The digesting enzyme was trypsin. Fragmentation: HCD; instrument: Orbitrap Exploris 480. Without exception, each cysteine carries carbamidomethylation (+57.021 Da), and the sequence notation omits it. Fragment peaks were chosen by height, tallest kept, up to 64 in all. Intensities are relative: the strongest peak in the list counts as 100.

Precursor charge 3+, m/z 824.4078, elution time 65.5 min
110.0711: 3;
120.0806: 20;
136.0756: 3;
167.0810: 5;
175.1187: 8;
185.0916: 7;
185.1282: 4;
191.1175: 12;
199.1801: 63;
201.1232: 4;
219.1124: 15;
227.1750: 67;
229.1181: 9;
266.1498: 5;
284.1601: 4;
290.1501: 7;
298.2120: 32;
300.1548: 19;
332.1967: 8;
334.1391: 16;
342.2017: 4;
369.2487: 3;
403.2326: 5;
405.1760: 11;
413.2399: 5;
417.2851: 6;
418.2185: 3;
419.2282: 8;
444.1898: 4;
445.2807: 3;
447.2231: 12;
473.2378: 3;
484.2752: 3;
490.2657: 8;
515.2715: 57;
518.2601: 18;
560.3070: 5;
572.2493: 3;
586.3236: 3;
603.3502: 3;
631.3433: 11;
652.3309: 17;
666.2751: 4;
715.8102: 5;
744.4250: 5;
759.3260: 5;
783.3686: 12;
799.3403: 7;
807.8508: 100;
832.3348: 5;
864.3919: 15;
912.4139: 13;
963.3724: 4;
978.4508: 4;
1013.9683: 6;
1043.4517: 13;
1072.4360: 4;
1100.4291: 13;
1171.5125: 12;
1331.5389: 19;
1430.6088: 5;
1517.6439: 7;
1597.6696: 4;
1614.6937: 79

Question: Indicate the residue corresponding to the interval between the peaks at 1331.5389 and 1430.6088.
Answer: Difference 99.0699, in line with valine (V) (residue mass 99.0684).

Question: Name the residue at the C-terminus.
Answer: It is arginine (R).

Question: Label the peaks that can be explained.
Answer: y1 175.12 | y3 418.22 | y4 515.27 | y5 652.33 | y6 783.37 | y7 912.41 | y8 1043.45 | y9 1171.51 | y10 1331.54 | y10^2+ 666.28 | y11 1430.61 | y11^2+ 715.81 | y12 1517.64 | y12^2+ 759.33 | y13 1614.69 | y13^2+ 807.85 | y14^2+ 864.39 | y16^2+ 978.45 | y17^2+ 1013.97 | b2 227.18 | b3 298.21 | b4 445.28 | b6 631.34 | b7 744.43 | y13-NH3 1597.67 | y13-NH3^2+ 799.34 | a2 199.18 | a4 417.29 | a6 603.35 | internal PS-H2O 167.08 | internal PS 185.09 | internal LA 185.13 | internal AF-CO 191.12 | internal DL-CO 201.12 | internal AF 219.11 | internal DL 229.12 | internal PSV-H2O 266.15 | internal PSV 284.16 | internal AFA 290.15 | internal ADL 300.15 | internal LAF 332.20 | internal FAD 334.14 | internal DLI 342.20 | internal LAFA 403.23 | internal AFAD 405.18 | internal ADLI 413.24 | internal PSVC 444.19 | internal FADL 447.22 | internal PSVCQ 572.25 | Imm-H 110.07 | Imm-F 120.08

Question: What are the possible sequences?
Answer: LLAFADLIPSVCQMEMHPGWR 99%

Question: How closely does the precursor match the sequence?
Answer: The expected m/z is 824.4059, making the error +2.3 ppm.

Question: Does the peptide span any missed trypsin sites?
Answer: No, none.

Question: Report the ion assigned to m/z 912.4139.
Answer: m/z: 912.4139 | Ion: y7 | Description: the last 7 residues (EMHPGWR), charge 1+

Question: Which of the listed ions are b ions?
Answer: b2, b3, b4, b6 and b7.